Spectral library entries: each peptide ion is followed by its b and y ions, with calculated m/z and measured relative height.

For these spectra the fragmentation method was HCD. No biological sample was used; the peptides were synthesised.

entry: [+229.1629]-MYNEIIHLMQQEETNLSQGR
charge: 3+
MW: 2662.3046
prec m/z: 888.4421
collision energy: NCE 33
[565.7969,999] <b(7) 2+>
[993.5276,659] <b(6)>
[880.4436,529] <b(5)>
[622.3390,450] <b(8) 2+>
[767.3596,350] <b(4)>
[1420.6486,200] <y(12)>
[1161.5494,190] <y(10)>
[1033.4908,170] <y(9)>
[904.4483,160] <y(8)>
[1289.6080,160] <y(11)>
[751.8885,140] <b(10) 2+>
[447.2310,130] <y(4)>
[775.4057,120] <y(7)>
[687.8592,110] <b(9) 2+>
[835.8994,110] <y(14) 2+>
[232.1404,80] <y(2)>
[674.3580,80] <y(6)>
[1533.7325,80] <y(13)>
[175.1190,70] <y(1)>
[815.9178,70] <b(11) 2+>
[360.1990,60] <y(3)>
[560.3151,50] <y(5)>
[638.3170,50] <b(3)>
[1130.5865,50] <b(7)>
[361.2107,40] <b(1)>
[524.2740,30] <b(2)>
[1052.5057,30] <b(15) 2+>
END

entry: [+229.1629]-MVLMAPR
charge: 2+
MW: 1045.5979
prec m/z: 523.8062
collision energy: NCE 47
[573.3632,999] <b(3)>
[460.2791,929] <b(2)>
[361.2107,629] <b(1)>
[175.1190,350] <y(1)>
[704.4037,330] <b(4)>
[272.1717,310] <y(2)>
[686.4018,110] <y(6)>
[343.2088,90] <y(3)>
[474.2493,90] <y(4)>
[587.3334,80] <y(5)>
[775.4408,60] <b(5)>
END

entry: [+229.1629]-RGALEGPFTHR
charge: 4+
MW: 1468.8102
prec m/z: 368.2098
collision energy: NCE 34
[407.2426,999] <b(6) 2+>
[378.7319,250] <b(5) 2+>
[413.2256,200] <y(3)>
[175.1190,110] <y(1)>
[312.1779,100] <y(2)>
[314.2106,90] <b(4) 2+>
[560.2939,70] <y(4)>
[455.7690,60] <b(7) 2+>
[156.5926,30] <y(2) 2+>
[207.1164,20] <y(3) 2+>
[257.6686,20] <b(3) 2+>
[529.3032,20] <b(8) 2+>
[329.1770,10] <y(5) 2+>
[813.4780,10] <b(6)>
END

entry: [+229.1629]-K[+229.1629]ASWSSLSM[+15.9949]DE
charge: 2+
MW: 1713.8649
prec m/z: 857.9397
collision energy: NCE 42
[509.8079,999] <b(5) 2+>
[553.3240,899] <b(6) 2+>
[587.4281,500] <b(1)>
[745.4973,260] <b(3)>
[658.4652,230] <b(2)>
[609.8660,160] <b(7) 2+>
[1018.6086,150] <b(5)>
[931.5765,130] <b(4)>
[148.0604,120] <y(1)>
[263.0874,120] <y(2)>
[653.3820,120] <b(8) 2+>
[1105.6406,120] <b(6)>
[410.1228,70] <y(3)>
[1218.7247,20] <b(7)>
END

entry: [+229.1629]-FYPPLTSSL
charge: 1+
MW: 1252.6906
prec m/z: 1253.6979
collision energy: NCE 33
[714.4033,999] <y(7)>
[540.3019,969] <b(2)>
[377.2386,599] <b(1)>
[637.3547,140] <b(3)>
[847.4915,110] <b(5)>
[617.3505,90] <y(6)>
[948.5392,70] <b(6)>
[877.4666,50] <y(8)>
[1035.5713,30] <b(7)>
[1122.6033,20] <b(8)>
[407.2137,10] <y(4)>
END

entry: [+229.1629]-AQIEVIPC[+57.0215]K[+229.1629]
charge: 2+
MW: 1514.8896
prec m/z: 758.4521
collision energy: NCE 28
[633.3591,999] <y(3)>
[883.5450,689] <b(6)>
[770.4610,390] <b(5)>
[671.3926,250] <b(4)>
[746.4432,220] <y(4)>
[429.2659,210] <b(2)>
[301.2073,150] <b(1)>
[542.3500,150] <b(3)>
[974.5542,150] <y(6)>
[845.5116,110] <y(5)>
[376.2757,100] <y(1)>
[1087.6383,80] <y(7)>
[1215.6969,50] <y(8)>
[536.3064,30] <y(2)>
[1140.6284,20] <b(8)>
END

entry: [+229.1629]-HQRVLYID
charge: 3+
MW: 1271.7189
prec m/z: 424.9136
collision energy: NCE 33
[513.8060,999] <b(6) 2+>
[432.2743,909] <b(5) 2+>
[134.0448,230] <y(1)>
[375.7322,150] <b(4) 2+>
[326.1980,120] <b(3) 2+>
[570.3480,70] <b(7) 2+>
[1026.6046,60] <b(6)>
[863.5413,50] <b(5)>
[247.1288,30] <y(2)>
END